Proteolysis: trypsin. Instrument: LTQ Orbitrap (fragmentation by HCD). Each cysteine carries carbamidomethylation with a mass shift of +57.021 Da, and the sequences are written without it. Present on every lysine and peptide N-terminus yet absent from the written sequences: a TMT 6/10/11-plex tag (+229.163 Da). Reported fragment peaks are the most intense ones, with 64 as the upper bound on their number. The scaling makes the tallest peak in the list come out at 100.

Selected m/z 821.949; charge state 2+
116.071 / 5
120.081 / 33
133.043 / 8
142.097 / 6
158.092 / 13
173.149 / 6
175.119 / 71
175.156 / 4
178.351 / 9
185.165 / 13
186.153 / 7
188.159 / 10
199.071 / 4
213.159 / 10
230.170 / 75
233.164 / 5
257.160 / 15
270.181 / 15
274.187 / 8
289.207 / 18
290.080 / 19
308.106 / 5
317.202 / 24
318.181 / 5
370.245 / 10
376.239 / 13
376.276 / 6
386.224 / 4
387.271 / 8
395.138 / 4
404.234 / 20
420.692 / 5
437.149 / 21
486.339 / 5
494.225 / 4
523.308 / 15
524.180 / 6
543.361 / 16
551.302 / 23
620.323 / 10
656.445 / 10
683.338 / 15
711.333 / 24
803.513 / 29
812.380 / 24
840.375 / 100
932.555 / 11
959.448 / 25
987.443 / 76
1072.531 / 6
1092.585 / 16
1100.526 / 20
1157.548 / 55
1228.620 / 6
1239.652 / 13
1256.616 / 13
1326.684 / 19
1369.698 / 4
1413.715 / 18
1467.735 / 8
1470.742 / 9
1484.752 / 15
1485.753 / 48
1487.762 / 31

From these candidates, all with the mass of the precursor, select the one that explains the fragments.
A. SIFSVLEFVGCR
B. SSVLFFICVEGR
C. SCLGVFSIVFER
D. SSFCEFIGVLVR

SSFCEFIGVLVR (D).

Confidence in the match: fairly high, 90%
Peak identities: y(1)+ at 175.119 | y(2)+ at 274.187 | y(3)+ at 387.271 | y(4)+ at 486.339 | y(5)+ at 543.361 | y(6)+ at 656.445 | y(7)+ at 803.513 | y(8)+ at 932.555 | y(9)+ at 1092.585 | y(10)+ at 1239.652 | y(11)+ at 1326.684 | b(1)+ at 317.202 | b(2)+ at 404.234 | b(3)+ at 551.302 | b(4)+ at 711.333 | b(5)+ at 840.375 | b(6)+ at 987.443 | b(7)+ at 1100.526 | b(8)+ at 1157.548 | b(9)+ at 1256.616 | b(10)+ at 1369.698 | y(1)-NH3+ at 158.092 | y(2)-NH3+ at 257.160 | y(3)-NH3+ at 370.245 | b(2)-H2O+ at 386.224 | a(1)+ at 289.207 | a(2)+ at 376.239 | a(3)+ at 523.308 | a(4)+ at 683.338 | a(5)+ at 812.380 | a(6)+ at 959.448 | a(7)+ at 1072.531 | a(9)+ at 1228.620 | internal-VL-CO at 185.165 | internal-VL at 213.159 | internal-IGV at 270.181 | internal-CE at 290.080 | internal-FC at 308.106 | internal-FIG at 318.181 | internal-SFC at 395.138 | internal-FCE at 437.149 | internal-SFCE at 524.180 | imm(F) at 120.081 | imm(C(cam)) at 133.043 | intact tag at 230.170